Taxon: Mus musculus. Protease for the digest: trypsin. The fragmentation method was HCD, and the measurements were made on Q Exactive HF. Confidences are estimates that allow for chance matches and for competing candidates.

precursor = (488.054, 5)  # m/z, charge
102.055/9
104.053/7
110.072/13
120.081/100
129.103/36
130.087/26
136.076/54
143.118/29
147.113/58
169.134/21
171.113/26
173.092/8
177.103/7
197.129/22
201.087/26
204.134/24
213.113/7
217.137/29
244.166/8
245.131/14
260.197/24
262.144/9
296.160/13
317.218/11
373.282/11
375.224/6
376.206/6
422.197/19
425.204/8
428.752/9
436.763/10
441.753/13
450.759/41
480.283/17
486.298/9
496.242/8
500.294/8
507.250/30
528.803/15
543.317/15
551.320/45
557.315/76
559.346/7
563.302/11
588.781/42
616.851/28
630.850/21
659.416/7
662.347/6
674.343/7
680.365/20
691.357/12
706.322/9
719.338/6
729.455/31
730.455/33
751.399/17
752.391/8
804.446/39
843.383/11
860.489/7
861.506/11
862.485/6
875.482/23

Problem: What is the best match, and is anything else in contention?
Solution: {"ERLRMLTVGGFYGLHESDLDK": 0.99}

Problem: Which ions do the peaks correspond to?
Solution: 120.08 F immonium | 557.32 b10^2 | 147.11 y1 | 136.08 Y immonium | 588.78 y10^2 | 450.76 b7^2 | 129.10 y1-H2O | 507.25 y9^2 | 143.12 internal-GL-CO | 217.14 internal-ML-CO | 171.11 internal-GL | 130.09 y1-NH3 | 630.85 b11^2 | 422.20 y7^2 | 528.80 b9^2 | 245.13 internal-ML | 441.75 b7-H2O^2 | 110.07 H immonium | 843.38 y7 | 262.14 y2 | 706.32 y6 | 102.06 a1 | 500.29 b8^2 | 104.05 M immonium | 719.34 y13^2 | 375.22 y3

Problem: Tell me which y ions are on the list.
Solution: y1, y2, y3, y6, y7, y9, y10 and y13.

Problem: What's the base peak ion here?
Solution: The peak at m/z 120.081 belongs to F immonium, i.e. the immonium ion of phenylalanine.

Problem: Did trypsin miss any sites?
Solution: 2 altogether: after R2 and R4.